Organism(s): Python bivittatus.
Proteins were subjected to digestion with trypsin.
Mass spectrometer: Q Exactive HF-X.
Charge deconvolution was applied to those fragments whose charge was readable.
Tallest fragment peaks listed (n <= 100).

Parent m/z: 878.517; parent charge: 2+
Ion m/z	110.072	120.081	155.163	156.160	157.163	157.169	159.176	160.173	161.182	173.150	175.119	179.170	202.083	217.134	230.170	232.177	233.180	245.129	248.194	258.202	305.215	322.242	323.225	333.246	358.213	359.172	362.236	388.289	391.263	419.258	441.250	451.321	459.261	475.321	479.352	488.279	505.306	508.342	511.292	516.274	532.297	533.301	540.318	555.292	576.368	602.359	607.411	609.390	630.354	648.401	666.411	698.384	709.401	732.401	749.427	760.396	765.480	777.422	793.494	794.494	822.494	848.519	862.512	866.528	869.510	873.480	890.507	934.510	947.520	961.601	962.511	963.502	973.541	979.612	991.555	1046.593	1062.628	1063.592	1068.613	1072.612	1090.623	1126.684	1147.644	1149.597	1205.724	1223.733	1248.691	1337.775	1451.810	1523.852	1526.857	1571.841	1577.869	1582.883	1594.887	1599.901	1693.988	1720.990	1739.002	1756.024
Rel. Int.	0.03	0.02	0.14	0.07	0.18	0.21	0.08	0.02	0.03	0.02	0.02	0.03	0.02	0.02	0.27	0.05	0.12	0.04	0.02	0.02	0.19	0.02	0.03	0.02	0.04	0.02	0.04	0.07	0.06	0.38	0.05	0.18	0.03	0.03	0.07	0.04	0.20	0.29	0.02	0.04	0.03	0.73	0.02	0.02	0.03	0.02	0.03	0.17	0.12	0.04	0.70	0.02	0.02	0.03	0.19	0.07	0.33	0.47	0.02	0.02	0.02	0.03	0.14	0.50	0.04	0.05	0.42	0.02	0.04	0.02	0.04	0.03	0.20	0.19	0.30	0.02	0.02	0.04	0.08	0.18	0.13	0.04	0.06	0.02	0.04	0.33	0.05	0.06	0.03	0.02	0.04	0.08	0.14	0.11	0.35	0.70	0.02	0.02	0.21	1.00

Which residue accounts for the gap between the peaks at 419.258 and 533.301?
Subtraction gives 114.043, which matches the residue mass of asparagine (N) (114.043).

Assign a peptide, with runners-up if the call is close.
1. (+304.21)-NNPFLTVGTGK(+304.21), probability 0.99

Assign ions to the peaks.
y1 (451.321), y2 (508.342), y3 (609.390), y4 (666.411), y5 (765.480), y6 (866.528), y7 (979.612), y8 (1126.684), y9 (1223.733), y10 (1337.775), b1 (419.258), b2 (533.301), b3 (630.354), b4 (777.422), b5 (890.507), b6 (991.555), b7 (1090.623), b8 (1147.644), b9 (1248.691), y4-H2O (648.401), y6-H2O (848.519), y7-H2O (961.601), y9-H2O (1205.724), b2-NH3 (516.274), b4-NH3 (760.396), b5-NH3 (873.480), b6-H2O (973.541), b7-H2O (1072.612), a1 (391.263), a2 (505.306), a3 (602.359), a4 (749.427), a5 (862.512), a7 (1062.628), prec-H2O++ (869.510), prec (1756.024), int. PF-CO (217.134), int. PF (245.129), int. PFL (358.213), int. NPF (359.172), int. PFLT (459.261), Imm-F (120.081), intact tag (305.215)

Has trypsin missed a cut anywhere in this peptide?
None.

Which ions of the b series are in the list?
b1, b2, b3, b4, b5, b6, b7, b8 and b9.